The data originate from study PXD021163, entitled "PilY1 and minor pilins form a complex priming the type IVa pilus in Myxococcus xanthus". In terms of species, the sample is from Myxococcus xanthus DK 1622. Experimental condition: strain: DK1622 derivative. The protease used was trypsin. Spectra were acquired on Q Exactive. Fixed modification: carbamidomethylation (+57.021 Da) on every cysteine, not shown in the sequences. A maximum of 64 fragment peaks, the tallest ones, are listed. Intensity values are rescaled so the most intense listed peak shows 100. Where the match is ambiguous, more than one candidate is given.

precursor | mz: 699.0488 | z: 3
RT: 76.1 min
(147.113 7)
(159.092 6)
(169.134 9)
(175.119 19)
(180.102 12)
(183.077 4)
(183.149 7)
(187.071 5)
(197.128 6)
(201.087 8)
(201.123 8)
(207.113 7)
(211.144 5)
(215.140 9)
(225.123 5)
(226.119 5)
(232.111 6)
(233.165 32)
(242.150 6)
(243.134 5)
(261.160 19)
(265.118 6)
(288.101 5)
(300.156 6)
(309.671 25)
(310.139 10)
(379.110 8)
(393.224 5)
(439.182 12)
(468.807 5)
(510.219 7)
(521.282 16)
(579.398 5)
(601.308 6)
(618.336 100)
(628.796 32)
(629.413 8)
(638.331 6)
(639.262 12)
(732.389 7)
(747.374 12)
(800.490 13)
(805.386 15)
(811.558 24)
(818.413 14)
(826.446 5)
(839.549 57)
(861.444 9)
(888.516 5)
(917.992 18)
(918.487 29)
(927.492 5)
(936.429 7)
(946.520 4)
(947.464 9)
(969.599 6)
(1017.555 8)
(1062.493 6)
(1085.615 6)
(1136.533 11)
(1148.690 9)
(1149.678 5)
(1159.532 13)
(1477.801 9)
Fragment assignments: 175.119 y1 +R; 393.224 y3 +AF; 521.282 y5 +GA; 618.336 y6 +P; 309.671 y6²⁺; 747.374 y7 +E; 818.413 y8 +A; 947.464 y9 +E; 1062.493 y10 +D; 1159.532 y11 +P; 628.796 y12²⁺ +P; 861.444 y16²⁺; 917.992 y17²⁺ +L; 261.160 b2 +FL; 629.413 b5 +LVR; 839.549 b7 +PI; 468.807 b8²⁺ +P; 1148.690 b10 +PD; 1477.801 b13 +EAE; 601.308 y6-NH3; 233.165 a2; 811.558 a7; 183.077 int(EA-H2O); 183.149 int(PI-CO); 201.087 int(EA); 211.144 int(PI); 226.119 int(PGA); 310.139 int(PPD); 439.182 int(PPDE); 510.219 int(PPDEA); 639.262 int(PPDEAE); 918.487 y17²⁺ iso1
Hits:
1. FLLVRPIPPDEAEPGAAFR (prob. 99%)
Mass error: -0.8 ppm
Share of listed intensity explained: 71%
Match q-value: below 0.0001
Organism: Myxococcus xanthus